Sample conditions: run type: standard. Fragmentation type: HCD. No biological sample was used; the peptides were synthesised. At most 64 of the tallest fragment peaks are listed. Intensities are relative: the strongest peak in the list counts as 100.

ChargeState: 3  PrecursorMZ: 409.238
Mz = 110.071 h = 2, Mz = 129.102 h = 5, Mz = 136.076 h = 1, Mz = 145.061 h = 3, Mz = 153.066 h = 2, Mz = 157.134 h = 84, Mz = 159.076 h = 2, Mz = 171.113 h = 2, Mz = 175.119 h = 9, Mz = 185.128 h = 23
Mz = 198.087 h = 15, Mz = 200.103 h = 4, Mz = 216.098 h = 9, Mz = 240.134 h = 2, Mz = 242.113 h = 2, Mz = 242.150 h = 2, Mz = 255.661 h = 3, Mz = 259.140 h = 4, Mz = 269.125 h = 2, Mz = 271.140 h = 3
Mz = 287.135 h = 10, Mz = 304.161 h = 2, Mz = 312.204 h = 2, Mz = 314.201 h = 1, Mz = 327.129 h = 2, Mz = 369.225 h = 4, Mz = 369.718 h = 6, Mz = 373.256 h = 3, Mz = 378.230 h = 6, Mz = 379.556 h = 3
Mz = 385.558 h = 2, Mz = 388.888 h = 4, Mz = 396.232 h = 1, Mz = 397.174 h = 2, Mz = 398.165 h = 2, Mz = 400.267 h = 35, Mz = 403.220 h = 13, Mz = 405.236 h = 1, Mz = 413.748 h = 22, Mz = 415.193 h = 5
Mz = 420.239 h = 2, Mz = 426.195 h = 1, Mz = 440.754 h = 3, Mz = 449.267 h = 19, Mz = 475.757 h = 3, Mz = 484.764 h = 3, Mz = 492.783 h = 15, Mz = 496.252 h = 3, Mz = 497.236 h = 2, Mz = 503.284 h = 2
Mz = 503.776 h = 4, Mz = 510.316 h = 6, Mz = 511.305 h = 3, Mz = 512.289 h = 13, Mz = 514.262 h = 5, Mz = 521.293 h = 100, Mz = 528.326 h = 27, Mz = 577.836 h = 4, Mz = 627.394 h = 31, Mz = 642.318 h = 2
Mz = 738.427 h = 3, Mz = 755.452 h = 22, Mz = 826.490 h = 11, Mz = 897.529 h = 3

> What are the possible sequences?
ALGSAAQVQPKR
Assignment confidence: 99%

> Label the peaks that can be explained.
y10++ 521.293, a2 157.134, y3 400.267, y5 627.394, y4 528.326, b2 185.128, y6 755.452, y7++ 413.748, y8++ 449.267, y9++ 492.783, internal GSA-H2O 198.087, y10-H2O++ 512.289, y7 826.490, internal GSAA 287.135, internal GSA 216.098, y1 175.119, y6-NH3++ 369.718, y6++ 378.230, y4-H2O 510.316, y11++ 577.836, internal AQ 200.103, internal AAQ 271.140, y8 897.529, y6-NH3 738.427, internal GS 145.061, y8-NH3++ 440.754, b3 242.150, internal LG 171.113, internal SA 159.076, y11+++ 385.558, y5++ 314.201, y7-NH3++ 405.236